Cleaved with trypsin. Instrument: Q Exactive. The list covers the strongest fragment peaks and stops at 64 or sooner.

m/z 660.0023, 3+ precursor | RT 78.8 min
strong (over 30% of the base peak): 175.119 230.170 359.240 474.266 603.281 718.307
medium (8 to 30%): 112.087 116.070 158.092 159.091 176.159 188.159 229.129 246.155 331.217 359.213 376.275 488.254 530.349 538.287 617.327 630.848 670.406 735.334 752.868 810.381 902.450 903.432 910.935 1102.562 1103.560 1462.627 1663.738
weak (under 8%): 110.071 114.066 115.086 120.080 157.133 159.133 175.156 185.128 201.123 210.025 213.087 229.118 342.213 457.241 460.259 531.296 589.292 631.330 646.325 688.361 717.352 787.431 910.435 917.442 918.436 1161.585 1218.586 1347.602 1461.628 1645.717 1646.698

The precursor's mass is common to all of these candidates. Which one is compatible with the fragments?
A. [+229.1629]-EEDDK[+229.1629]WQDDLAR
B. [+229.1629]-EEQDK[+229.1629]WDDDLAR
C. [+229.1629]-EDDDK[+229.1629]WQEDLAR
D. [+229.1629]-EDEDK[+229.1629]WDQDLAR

The answer is A. Matched ions (b and y): 18 for A, 10 for B, 10 for C and 16 for D.

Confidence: firm
Fragment annotation: 230.170 whole tag; 175.119 y(1); 359.240 y(3); 718.307 b(4); 474.266 y(4); 603.281 b(3); 810.381 b(9)²⁺; 159.091 immonium W; 158.092 y(1)-NH3; 538.287 b(5)²⁺; 359.213 b(1); 229.129 y(2)-NH3; 331.217 a(1); 630.848 y(8)²⁺; 488.254 b(2); 902.450 b(11)²⁺; 903.432 y(7); 752.868 b(8)²⁺; 112.087 immonium R-NH3; 246.155 y(2); 201.123 DL-CO internal; 631.330 b(6)²⁺; 229.118 DL internal; 157.133 LA-CO internal; 589.292 y(5); 787.431 DK[+229.1629]WQ internal; 688.361 y(9)²⁺; 460.259 a(2); 457.241 y(4)-NH3; 342.213 y(3)-NH3; 185.128 LA internal; 717.352 y(6)